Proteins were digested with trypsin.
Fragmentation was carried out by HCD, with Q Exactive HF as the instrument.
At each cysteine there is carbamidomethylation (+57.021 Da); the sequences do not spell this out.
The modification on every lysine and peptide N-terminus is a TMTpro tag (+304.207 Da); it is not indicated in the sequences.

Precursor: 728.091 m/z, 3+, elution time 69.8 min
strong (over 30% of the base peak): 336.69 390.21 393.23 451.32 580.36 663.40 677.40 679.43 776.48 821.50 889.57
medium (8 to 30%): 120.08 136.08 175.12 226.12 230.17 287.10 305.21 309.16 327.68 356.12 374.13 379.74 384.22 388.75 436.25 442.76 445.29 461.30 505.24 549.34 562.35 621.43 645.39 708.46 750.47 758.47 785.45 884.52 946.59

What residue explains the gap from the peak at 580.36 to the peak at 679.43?
The observed gap, 99.07, agrees with the residue mass of valine (V), 99.07.

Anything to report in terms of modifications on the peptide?
No modification to report.

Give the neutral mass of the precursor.
Neutral mass: 2181.251 Da; formula: (m/z − 1.00728) × 3.

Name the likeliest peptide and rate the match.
{"GVTTIIGGGDSVAAVEK": "firm"}

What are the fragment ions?
451.32	y1
776.48	b5
580.36	y2
663.40	b4
889.57	b6
679.43	y3
821.50	y5
750.47	y4
645.39	b4-H2O
562.35	b3
305.21	cleaved tag
758.47	b5-H2O
287.10	internal GGGD
946.59	b7
461.30	b2